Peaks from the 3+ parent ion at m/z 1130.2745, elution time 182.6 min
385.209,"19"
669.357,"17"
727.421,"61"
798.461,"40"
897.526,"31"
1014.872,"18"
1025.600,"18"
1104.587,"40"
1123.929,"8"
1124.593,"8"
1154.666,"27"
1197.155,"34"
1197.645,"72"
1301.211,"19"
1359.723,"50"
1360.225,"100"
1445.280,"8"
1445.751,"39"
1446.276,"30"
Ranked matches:
1) VVDALGNPIDGKGPLATTETDAVEKVAPGVIWR, probability 35%
2) VVDALGNPIDGKGPLGNTETDAVEKVAPGVIWR at M+1, probability 25%
The fragments do not clearly separate these candidates.
Neutral mass: 3387.802 Da
Peak assignments, taking the likeliest candidate: 385.21 -> b4, 669.36 -> b7, 727.42 -> y6, 798.46 -> y7, 897.53 -> y8, 1124.59 -> precursor-NH3 3+, 1154.67 -> y10, 1446.28 -> y28 2+

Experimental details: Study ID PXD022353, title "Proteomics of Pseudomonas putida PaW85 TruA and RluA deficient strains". Sample organism: Pseudomonas putida KT2440. Sample conditions: strain: PaW85 (KT2440 isogenic); material: whole cells; genotype: rluA deletion; medium: M9 glucose + casamino acids; time: mid-log phase. The protease used was trypsin. Mass spectrometer used: LTQ Orbitrap XL.